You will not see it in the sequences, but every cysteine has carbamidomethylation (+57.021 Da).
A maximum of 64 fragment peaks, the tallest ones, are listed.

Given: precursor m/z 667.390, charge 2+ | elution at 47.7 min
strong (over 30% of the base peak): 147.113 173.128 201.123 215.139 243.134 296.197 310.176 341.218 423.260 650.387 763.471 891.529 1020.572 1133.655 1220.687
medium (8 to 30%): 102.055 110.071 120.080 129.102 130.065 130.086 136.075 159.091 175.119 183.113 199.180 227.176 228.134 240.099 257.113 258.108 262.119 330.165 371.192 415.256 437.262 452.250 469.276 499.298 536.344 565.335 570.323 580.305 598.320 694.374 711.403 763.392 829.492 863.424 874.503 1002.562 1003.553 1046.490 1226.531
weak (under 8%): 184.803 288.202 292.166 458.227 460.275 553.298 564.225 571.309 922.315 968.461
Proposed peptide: LSLEQINLIYK
Confidence: 99%
Mods: none
Backbone bonds with an ion: 10 of 10
Fragment ions:
- 102.055: Imm-E
- 129.102: y1-18
- 130.086: y1-17
- 136.075: Imm-Y
- 147.113: y1
- 173.128: a2
- 183.113: b2-18
- 199.180: int LI-28
- 201.123: b2
- 215.139: int LE-28
- 227.176: int LI
- 228.134: int IN
- 240.099: int EQ-18
- 243.134: int LE
- 258.108: int EQ
- 292.166: y2-18
- 296.197: b3-18
- 310.176: y2
- 330.165: int SLE
- 341.218: int INL
- 371.192: int LEQ
- 423.260: y3
- 458.227: int SLEQ
- 469.276: int QINL
- 536.344: y4
- 553.298: b5-18
- 571.309: b5
- 650.387: y5
- 763.471: y6
- 874.503: y7-17
- 891.529: y7
- 1002.562: y8-18
- 1003.553: y8-17
- 1020.572: y8
- 1133.655: y9
- 1220.687: y10

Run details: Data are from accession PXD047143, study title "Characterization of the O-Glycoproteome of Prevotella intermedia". Organism(s): Prevotella intermedia ATCC 25611 = DSM 20706. Recorded for this sample: strain: ATCC 25611. The proteins were cleaved with trypsin. The mass spectrometer was Orbitrap Fusion Lumos.